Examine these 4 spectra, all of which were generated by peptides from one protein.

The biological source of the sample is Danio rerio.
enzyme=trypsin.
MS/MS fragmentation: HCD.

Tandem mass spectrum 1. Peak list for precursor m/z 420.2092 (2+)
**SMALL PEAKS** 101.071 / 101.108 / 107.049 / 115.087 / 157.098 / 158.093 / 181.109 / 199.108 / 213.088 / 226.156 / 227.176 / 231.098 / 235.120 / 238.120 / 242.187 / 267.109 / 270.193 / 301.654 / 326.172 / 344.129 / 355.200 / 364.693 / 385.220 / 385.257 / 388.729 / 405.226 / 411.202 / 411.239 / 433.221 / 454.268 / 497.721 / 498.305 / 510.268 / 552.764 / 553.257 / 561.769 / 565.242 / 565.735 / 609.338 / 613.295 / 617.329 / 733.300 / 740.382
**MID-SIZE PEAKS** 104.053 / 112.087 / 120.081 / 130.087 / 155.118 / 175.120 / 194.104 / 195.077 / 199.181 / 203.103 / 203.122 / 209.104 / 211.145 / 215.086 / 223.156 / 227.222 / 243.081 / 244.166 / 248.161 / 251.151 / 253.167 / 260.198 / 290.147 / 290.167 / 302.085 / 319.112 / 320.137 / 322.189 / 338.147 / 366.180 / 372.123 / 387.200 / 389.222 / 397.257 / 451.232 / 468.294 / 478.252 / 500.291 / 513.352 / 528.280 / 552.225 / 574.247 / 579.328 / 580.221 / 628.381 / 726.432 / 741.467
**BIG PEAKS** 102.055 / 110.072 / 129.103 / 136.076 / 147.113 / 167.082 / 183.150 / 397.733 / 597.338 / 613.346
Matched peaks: 147.113 (y1) | 260.198 (y2) | 397.257 (y3) | 468.294 (y4) | 597.338 (y5) | 364.693 (y6²⁺) | 243.081 (b2) | 372.123 (b3) | 580.221 (b5) | 129.103 (y1-H2O) | 130.087 (y1-NH3) | 242.187 (y2-H2O) | 579.328 (y5-H2O) | 290.167 (y5-H2O²⁺) | 338.147 (b6-H2O²⁺) | 215.086 (a2) | 344.129 (a3) | 552.225 (a5) | 411.202 (parent-H2O²⁺) | 322.189 (internal AHL) | 451.232 (internal EAHL) | 101.071 (Imm-Q) | 101.108 (Imm-K) | 102.055 (Imm-E) | 104.053 (Imm-M) | 110.072 (Imm-H)
Top hit: [Gln->pyro-Glu]-QMEAHLK - firm, 99%

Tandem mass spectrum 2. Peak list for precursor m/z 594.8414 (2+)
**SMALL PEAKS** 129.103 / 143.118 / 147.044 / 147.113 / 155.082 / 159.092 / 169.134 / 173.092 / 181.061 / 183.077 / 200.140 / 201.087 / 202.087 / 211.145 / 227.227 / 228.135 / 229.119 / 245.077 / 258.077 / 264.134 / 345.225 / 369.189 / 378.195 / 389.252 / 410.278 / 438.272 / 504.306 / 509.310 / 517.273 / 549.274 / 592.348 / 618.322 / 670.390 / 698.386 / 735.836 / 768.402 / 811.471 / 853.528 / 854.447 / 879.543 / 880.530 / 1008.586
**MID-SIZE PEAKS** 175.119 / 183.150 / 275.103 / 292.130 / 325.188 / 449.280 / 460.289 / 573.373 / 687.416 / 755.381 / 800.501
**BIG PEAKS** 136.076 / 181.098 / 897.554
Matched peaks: 175.119 (y1) | 389.252 (y3) | 460.289 (y4) | 573.373 (y5) | 687.416 (y6) | 800.501 (y7) | 897.554 (y8) | 449.280 (y8²⁺) | 292.130 (b2) | 670.390 (y6-NH3) | 879.543 (y8-H2O) | 880.530 (y8-NH3) | 1008.586 (y9-NH3) | 504.306 (y9-H2O²⁺) | 275.103 (b2-NH3) | 264.134 (a2) | 155.082 (internal AT-H2O) | 173.092 (internal AT) | 183.150 (internal PL-CO) | 200.140 (internal LN-CO) | 211.145 (internal PL) | 228.135 (internal LN) | 325.188 (internal PLN) | 438.272 (internal PLNI) | 509.310 (internal PLNIA) | 136.076 (Imm-Y)
Top hit: YQPLNIATIR - firm, 99%
Apparently also in the isolation window: EALDEEGWVHTGDIGR [z=3] - 201.087 (b2) | 345.225 (y3) | 517.273 (y5) | 618.322 (y6) | 755.381 (y7) | 854.447 (y8)

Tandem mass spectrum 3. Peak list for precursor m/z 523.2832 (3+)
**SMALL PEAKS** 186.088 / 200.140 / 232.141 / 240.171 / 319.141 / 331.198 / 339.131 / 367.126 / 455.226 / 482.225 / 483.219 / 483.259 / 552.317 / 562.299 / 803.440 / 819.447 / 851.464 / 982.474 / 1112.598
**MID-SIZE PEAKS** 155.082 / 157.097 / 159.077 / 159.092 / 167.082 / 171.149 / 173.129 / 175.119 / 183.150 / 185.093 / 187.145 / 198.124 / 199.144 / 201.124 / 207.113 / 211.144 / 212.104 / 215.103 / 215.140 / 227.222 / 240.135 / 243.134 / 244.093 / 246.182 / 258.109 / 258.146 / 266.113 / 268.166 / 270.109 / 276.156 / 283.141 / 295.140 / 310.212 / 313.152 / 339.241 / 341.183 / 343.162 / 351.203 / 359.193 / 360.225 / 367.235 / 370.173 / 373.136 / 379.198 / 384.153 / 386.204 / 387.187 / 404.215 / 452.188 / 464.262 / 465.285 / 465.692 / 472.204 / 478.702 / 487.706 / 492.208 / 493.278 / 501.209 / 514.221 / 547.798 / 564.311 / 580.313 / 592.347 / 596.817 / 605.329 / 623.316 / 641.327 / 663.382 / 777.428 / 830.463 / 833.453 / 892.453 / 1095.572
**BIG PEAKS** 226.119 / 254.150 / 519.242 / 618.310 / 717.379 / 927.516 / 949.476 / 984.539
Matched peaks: 276.156 (y2) | 404.215 (y3) | 519.242 (y4) | 618.310 (y5) | 717.379 (y6) | 830.463 (y7) | 927.516 (y8) | 464.262 (y8²⁺) | 984.539 (y9) | 1112.598 (y10) | 605.329 (y11²⁺) | 159.077 (b2) | 359.193 (b4) | 641.327 (b7) | 851.464 (b9) | 258.146 (y2-H2O) | 386.204 (y3-H2O) | 387.187 (y3-NH3) | 1095.572 (y10-NH3) | 547.798 (y10-H2O²⁺) | 596.817 (y11-NH3²⁺) | 254.150 (b3-H2O) | 341.183 (b4-H2O) | 623.316 (b7-H2O) | 833.453 (b9-H2O) | 331.198 (a4) | 155.082 (internal GP) | 157.097 (internal SP-CO) | 167.082 (internal SP-H2O) | 171.149 (internal VV-CO) | 173.129 (internal IS-CO) | 183.150 (internal PL-CO) | 185.093 (internal SP) | 186.088 (internal QG) | 187.145 (internal TI-CO) | 198.124 (internal PQ-CO) | 199.144 (internal VV) | 201.124 (internal IS) | 211.144 (internal PL) | 215.103 (internal VD) | 215.140 (internal TI) | 226.119 (internal PQ) | 244.093 (internal DQ) | 258.109 (internal QE) | 268.166 (internal GPL) | 283.141 (internal PQG) | 295.140 (internal SPQ-H2O) | 310.212 (internal PLV) | 313.152 (internal SPQ) | 343.162 (internal VDQ) | 367.235 (internal GPLV) | 370.173 (internal SPQG) | 373.136 (internal DQE) | 472.204 (internal VDQE) | 493.278 (internal PQGPL) | 592.347 (internal PQGPLV)
Top hit: GTISPQGPLVVDQEK - firm, 99%

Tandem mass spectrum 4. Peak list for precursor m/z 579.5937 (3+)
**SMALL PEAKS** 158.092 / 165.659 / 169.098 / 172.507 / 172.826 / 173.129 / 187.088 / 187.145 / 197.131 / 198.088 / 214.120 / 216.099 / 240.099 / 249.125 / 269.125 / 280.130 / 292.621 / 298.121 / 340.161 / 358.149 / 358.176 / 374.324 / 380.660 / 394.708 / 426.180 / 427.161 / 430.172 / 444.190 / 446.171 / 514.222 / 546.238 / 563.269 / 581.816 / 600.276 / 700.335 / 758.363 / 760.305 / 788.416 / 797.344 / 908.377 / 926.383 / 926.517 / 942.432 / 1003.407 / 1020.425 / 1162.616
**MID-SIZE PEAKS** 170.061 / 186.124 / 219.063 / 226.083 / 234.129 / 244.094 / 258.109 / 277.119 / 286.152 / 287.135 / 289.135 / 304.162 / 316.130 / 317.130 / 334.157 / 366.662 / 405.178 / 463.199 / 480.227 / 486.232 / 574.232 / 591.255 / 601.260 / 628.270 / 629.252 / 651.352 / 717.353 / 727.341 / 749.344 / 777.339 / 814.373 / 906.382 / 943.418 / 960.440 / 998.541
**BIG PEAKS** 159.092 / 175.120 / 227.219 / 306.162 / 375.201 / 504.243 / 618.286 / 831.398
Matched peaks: 175.120 (y1) | 304.162 (y2) | 375.201 (y3) | 504.243 (y4) | 618.286 (y5) | 717.353 (y6) | 831.398 (y7) | 960.440 (y8) | 334.157 (b2) | 463.199 (b3) | 591.255 (b4) | 777.339 (b5) | 906.382 (b6) | 1020.425 (b7) | 158.092 (y1-NH3) | 286.152 (y2-H2O) | 287.135 (y2-NH3) | 358.176 (y3-NH3) | 486.232 (y4-H2O) | 600.276 (y5-H2O) | 601.260 (y5-NH3) | 700.335 (y6-NH3) | 814.373 (y7-NH3) | 942.432 (y8-H2O) | 943.418 (y8-NH3) | 574.232 (b4-NH3) | 760.305 (b5-NH3) | 1003.407 (b7-NH3) | 306.162 (a2) | 749.344 (a5) | 186.124 (internal NV-CO) | 214.120 (internal NV) | 216.099 (internal EN-CO) | 226.083 (internal EN-H2O) | 240.099 (internal EQ-H2O) | 244.094 (internal EN) | 249.125 (internal FE-CO) | 258.109 (internal EQ) | 277.119 (internal FE) | 298.121 (internal WE-H2O) | 316.130 (internal WE) | 405.178 (internal FEQ) | 426.180 (internal EQW-H2O) | 430.172 (internal WEN) | 444.190 (internal EQW) | 159.092 (Imm-W)
Top hit: WFEQWENVNEAER - firm, 99%

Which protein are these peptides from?
Inactive all-trans-retinol 13,14-reductase (retsatl, B0S6C5).

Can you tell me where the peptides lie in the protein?
GTISPQGPLVVDQEK (32-46), QMEAHLK (171-177), WFEQWENVNEAER (464-476), YQPLNIATIR (536-545).

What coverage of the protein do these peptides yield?
Sequence coverage: 45/604 residues, 7%.